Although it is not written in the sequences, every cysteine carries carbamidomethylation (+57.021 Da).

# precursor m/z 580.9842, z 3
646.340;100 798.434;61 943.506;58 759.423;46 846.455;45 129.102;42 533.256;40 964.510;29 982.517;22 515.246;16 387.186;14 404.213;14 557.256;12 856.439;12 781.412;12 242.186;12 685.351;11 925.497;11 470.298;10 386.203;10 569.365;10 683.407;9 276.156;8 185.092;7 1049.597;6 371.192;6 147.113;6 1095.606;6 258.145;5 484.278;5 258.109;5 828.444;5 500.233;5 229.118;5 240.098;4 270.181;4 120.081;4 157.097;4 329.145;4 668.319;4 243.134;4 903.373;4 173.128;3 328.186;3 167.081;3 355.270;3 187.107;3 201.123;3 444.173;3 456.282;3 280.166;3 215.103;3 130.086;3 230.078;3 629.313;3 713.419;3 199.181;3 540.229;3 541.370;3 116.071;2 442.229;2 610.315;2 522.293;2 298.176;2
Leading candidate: LKLDVNDPSILEQEK
P(correct): 0.99
Competing matches: none found
PTMs: none | Molecular formula: C76H129N19O27 | Error: +0.1 ppm | Bonds covered: 13 of 14 | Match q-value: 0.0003 | Measured neutral mass: 1739.931 Da | Order taken from the database: L1-K2
Peak labels:
646.340;100(y(5)) 798.434;61(b(7)) 943.506;58(y(8)) 759.423;46(y(6)) 846.455;45(y(7)) 129.102;42(y(1)-H2O) 533.256;40(y(4)) 964.510;29(b(9)-H2O) 982.517;22(b(9)) 515.246;16(y(4)-H2O) 387.186;14(y(3)-NH3) 404.213;14(y(3)) 557.256;12(n/a) 856.439;12(n/a) 781.412;12(b(7)-NH3) 242.186;12(b(2)) 685.351;11(n/a) 925.497;11(y(8)-H2O) 470.298;10(b(4)) 386.203;10(y(3)-H2O) 569.365;10(b(5)) 683.407;9(b(6)) 276.156;8(y(2)) 185.092;7(PS internal) 1049.597;6(n/a) 371.192;6(LEQ internal) 147.113;6(y(1)) 1095.606;6(b(10)) 258.145;5(y(2)-H2O) 484.278;5(ILEQ internal) 258.109;5(EQ internal) 828.444;5(y(7)-H2O) 500.233;5(LEQE internal) 229.118;5(LD internal) 240.098;4(EQ-H2O internal) 270.181;4(n/a) 120.081;4(n/a) 157.097;4(PS-CO internal) 329.145;4(DVN internal) 668.319;4(n/a) 243.134;4(LE internal) 903.373;4(n/a) 173.128;3(SI-CO internal) 328.186;3(LDV internal) 167.081;3(PS-H2O internal) 355.270;3(b(3)) 187.107;3(DV-CO internal) 201.123;3(SI internal) 444.173;3(DVND internal) 456.282;3(KLDV internal) 280.166;3(PSI-H2O internal) 215.103;3(DV internal) 130.086;3(y(1)-NH3) 230.078;3(ND internal) 629.313;3(y(5)-NH3) 713.419;3(n/a) 199.181;3(n/a) 540.229;3(n/a) 541.370;3(a(5)) 116.071;2(n/a) 442.229;2(LDVN internal) 610.315;2(n/a) 522.293;2(n/a) 298.176;2(PSI internal)

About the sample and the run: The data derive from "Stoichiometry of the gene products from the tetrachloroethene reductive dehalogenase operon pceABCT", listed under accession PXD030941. The protein sample was treated with trypsin for digestion. Spectra were acquired on Orbitrap Exploris 480.